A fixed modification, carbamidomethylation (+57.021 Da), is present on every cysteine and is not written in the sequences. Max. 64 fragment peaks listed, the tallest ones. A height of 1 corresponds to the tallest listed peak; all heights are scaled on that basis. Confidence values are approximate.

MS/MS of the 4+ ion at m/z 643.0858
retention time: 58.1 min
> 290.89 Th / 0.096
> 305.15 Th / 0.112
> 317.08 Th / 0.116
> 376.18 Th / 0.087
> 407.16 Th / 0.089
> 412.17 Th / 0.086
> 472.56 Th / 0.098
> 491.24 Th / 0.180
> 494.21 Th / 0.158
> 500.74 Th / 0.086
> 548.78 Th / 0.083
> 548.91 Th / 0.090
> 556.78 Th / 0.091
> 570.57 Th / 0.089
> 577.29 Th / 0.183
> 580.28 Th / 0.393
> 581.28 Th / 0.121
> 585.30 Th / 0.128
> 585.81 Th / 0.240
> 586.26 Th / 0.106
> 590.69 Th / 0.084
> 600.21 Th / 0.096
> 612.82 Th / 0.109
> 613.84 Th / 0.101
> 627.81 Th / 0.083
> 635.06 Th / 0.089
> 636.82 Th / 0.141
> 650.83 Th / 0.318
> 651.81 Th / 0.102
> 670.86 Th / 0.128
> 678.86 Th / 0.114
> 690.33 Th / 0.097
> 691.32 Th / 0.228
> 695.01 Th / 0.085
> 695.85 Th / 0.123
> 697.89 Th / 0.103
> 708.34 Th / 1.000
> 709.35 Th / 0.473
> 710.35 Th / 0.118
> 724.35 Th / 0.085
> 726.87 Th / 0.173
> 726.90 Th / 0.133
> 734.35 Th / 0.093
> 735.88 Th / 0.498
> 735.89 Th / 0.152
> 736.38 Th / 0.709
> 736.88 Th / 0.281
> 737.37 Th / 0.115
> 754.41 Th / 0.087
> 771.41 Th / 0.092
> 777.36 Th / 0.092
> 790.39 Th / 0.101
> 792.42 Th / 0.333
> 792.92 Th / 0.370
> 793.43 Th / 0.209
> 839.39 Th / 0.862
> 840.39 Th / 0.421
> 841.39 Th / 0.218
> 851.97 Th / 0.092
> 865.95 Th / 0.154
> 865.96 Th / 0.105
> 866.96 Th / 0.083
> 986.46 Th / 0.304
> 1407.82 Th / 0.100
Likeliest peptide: EVKNGRLAMLGMLGLFMQGFATGK
Confidence: high, 90%
Chemical formula: C114H189N31O30S3 | Precursor mass error: -9.2 ppm | Precursor neutral mass: 2568.314 Da | Order taken from the database: E1-L10, L13-G14, G19-F20, T22-K24
What each peak is: 290.89 y6++ | 305.15 y3 | 376.18 y4 | 556.78 b10++ | 580.28 y6 | 581.28 y6 isotope | 585.30 b11++ | 650.83 b12++ | 690.33 y7-H2O | 691.32 y7-NH3 | 708.34 y7 | 709.35 y7 isotope | 726.90 b14-H2O++ | 736.38 b14++ | 792.92 b15++ | 839.39 y8 | 840.39 y8 isotope | 865.95 b16++ | 986.46 y9

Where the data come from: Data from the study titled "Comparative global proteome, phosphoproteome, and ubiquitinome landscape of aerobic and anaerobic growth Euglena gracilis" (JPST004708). The analysed material came from Euglena gracilis. Sample details: strain: NIES-48; material: cells; treatment: aerobic; medium: nitrogen-free modified Cramer-Myers medium pH 3.5; extract: K-epsilon-GG ubiquitin remnant peptide enrichment; method: timsTOF HT, 60 min gradient, DDA. The peptides result from digestion with trypsin. Fragment tolerance: 0.5 m/z.